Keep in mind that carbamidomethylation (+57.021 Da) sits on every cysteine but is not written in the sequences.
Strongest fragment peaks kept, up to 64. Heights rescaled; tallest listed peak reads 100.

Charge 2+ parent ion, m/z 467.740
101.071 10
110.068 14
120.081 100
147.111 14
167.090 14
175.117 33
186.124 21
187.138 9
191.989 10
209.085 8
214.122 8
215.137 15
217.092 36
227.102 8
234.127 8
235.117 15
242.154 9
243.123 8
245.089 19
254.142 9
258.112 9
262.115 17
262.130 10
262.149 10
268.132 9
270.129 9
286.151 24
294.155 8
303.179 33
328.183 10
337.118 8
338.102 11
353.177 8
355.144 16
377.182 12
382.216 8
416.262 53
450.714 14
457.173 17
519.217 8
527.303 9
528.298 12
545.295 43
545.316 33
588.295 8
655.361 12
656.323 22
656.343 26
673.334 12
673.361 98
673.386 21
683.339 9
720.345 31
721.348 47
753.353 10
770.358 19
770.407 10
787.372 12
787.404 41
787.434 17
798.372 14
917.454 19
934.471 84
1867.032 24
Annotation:
175.12	y1 +R
303.18	y2 +Q
416.26	y3 +L
545.30	y4 +E
673.36	y5 +Q
787.40	y6 +N
262.12	b2 +FN
519.22	b4 +QE
286.15	y2-NH3
527.30	y4-H2O
655.36	y5-H2O
656.34	y5-NH3
328.18	y5-H2O++
245.09	b2-NH3
234.13	a2
934.47	precursor
101.07	imm(Q)
120.08	imm(F)
First choice: FNQELQR
Estimated probability: 99%
PTMs: none | Chemical formula: C40H63N13O13 | Explained intensity: 48% | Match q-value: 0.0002 | Stretches of unproven order: none

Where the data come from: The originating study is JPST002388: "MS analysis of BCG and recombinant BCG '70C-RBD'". Sample details: organism: Mycobacterium bovis BCG; medium: Sauton medium; extract: SDS-PAGE gel band, in-gel trypsin digest. Peptides were generated by digestion with trypsin. Acquisition was done on TripleTOF 5600.